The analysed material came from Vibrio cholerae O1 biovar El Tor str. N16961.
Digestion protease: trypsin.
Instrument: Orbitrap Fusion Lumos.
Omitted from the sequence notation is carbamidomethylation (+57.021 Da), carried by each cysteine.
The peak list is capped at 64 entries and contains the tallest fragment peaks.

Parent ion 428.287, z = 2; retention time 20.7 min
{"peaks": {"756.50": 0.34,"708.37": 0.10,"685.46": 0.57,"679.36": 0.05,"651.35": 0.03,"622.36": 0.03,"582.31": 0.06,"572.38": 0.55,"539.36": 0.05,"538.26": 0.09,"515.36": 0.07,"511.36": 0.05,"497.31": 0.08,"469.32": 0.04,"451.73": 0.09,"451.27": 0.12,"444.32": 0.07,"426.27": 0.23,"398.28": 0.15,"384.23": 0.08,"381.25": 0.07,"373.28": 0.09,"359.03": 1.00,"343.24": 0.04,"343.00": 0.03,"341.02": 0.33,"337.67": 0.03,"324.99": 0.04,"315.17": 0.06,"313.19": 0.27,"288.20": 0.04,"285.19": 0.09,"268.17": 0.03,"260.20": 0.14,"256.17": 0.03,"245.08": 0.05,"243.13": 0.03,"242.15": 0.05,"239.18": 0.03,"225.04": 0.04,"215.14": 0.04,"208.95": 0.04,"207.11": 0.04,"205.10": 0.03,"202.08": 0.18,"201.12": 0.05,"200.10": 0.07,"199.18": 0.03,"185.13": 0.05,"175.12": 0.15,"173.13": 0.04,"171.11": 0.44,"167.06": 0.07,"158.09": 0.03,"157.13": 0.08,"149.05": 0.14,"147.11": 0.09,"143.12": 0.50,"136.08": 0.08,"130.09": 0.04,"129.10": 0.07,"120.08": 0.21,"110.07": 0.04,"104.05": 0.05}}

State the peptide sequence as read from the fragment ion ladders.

The 2+ precursor ion, m/z 428.287, has neutral mass 854.559 Da.

y series, read from the C-terminus, starting from water plus a proton (19.018):
y1 147.11: +128.09 = K
y2 260.20: +113.09 = L/I
y3 373.28: +113.08 = L/I
y4 444.32: +71.04 = A
y5 515.36: +71.04 = A
y6 572.38: +57.02 = G
y7 685.46: +113.08 = L/I
y8 756.50: +71.04 = A
How far from the last y ion to MH+? 99.07 = V

The peptide in the match is VALGAALLK, at 854.559 Da by calculation. Caveat: nothing in these steps tells L from I.

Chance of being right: 99%
Ion assignments:
| m/z | ion |
|---|---|
| 129.10 | y1-H2O |
| 130.09 | y1-NH3 |
| 143.12 | a2 |
| 147.11 | y1 |
| 171.11 | b2 |
| 200.10 | internal GAA |
| 242.15 | internal ALG |
| 256.17 | internal AAL |
| 260.20 | y2 |
| 313.19 | internal ALGA |
| 343.24 | y7^2 |
| 373.28 | y3 |
| 444.32 | y4 |
| 515.36 | y5 |
| 572.38 | y6 |
| 685.46 | y7 |
| 756.50 | y8 |